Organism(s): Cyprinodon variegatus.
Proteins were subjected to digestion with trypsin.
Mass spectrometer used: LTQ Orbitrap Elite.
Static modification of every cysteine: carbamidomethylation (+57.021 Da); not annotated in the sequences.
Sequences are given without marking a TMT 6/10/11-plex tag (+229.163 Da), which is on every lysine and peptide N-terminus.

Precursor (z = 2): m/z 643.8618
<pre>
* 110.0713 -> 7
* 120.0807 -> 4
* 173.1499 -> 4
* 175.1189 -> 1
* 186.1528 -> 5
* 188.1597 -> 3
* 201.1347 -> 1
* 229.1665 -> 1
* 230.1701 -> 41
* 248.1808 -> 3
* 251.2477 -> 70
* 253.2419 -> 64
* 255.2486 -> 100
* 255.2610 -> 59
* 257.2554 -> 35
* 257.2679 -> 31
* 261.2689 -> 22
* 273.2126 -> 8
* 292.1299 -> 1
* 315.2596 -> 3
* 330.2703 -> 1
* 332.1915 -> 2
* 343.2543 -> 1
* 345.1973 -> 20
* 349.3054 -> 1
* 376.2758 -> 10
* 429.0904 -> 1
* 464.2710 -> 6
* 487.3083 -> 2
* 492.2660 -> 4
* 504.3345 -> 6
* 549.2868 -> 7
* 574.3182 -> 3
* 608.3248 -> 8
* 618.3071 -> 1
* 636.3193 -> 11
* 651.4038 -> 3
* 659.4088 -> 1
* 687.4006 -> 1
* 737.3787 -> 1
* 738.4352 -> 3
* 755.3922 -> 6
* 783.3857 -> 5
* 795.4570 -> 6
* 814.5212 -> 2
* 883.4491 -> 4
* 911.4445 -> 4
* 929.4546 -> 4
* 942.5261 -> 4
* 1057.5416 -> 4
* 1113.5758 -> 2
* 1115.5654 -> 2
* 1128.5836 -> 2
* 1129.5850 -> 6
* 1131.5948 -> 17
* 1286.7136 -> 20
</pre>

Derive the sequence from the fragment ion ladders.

The precursor appears at m/z 643.8618 with charge 2+; its neutral mass is 1285.709 Da.

y fragments, read from the C-terminus, starting with one water and one proton (19.018):
y1 376.2758: +357.2580 = K(+229.16)
y2 504.3345: +128.0587 = Q
y3 651.4038: +147.0693 = F
y4 738.4352: +87.0314 = S
y5 795.4570: +57.0218 = G
y6 942.5261: +147.0691 = F
Mass difference, last y ion to MH+: 344.19 = D with the terminal +229.16

From the N-terminus, the b series, with one proton (1.007) as its origin:
b1 345.1973: +344.1900 = D with the terminal +229.16
b2 492.2660: +147.0687 = F
b3 549.2868: +57.0208 = G
b4 636.3193: +87.0325 = S
b5 783.3857: +147.0664 = F
b6 911.4445: +128.0588 = Q
Gap between the last b ion and the whole peptide (MH+, less water): 357.26 = K(+229.16)

The peptide DFGSFQK is the match, with a theoretical mass of 1285.707 Da.

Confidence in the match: 0.99
Matched peaks:
ion	m/z
intact tag	230.1701
precursor	1286.7136
b1	345.1973
b4	636.3193
y1	376.2758
a4	608.3248
b3	549.2868
a2	464.2710
a5	755.3922
y2	504.3345
y5	795.4570
b5	783.3857
b2	492.2660
y6	942.5261
immonium F	120.0807
b6	911.4445
a6	883.4491
y3	651.4038
y4	738.4352
y2-NH3	487.3083
b4-H2O	618.3071